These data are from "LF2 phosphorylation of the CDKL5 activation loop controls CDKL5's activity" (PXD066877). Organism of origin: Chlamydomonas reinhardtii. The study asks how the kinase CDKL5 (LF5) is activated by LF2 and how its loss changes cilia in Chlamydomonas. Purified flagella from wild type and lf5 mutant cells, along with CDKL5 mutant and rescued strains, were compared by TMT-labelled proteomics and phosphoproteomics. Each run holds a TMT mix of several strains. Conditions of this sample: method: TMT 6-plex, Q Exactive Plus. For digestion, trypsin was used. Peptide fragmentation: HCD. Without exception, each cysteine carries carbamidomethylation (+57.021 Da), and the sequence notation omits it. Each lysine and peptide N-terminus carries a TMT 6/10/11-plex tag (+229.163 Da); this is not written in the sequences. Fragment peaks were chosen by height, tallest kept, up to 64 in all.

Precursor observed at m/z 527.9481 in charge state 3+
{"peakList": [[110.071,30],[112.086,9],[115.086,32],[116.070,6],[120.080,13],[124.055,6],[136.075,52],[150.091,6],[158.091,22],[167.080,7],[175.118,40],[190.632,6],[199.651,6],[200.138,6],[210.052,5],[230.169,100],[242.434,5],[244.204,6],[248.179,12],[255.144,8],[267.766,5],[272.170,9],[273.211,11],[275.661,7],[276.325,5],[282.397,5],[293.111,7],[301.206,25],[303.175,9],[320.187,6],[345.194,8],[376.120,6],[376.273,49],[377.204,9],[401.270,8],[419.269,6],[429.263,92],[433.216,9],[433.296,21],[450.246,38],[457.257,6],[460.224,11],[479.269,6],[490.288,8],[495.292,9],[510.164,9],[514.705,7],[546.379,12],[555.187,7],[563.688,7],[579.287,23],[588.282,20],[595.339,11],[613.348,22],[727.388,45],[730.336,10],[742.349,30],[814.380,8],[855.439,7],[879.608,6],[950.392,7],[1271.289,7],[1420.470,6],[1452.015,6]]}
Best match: AQPSNIYEFGAR
Conf.: confident
Mods: only the fixed ones
Precursor mass error: +4.7 ppm
Explained intensity: 57%
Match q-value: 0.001
Order not shown by the fragments: P3-S4, G10-A11
Assigned peaks: 112.086: Imm-R-NH3 | 120.080: Imm-F | 136.075: Imm-Y | 158.091: y1-NH3 | 175.118: y1 | 230.169: cleaved tag | 273.211: a1 | 293.111: YE internal | 301.206: b1 | 303.175: y3 | 401.270: a2 | 429.263: b2 | 433.216: y4-NH3 | 450.246: y4 | 579.287: y5 | 595.339: b4-H2O | 613.348: b4 | 727.388: b5 | 742.349: y6 | 855.439: y7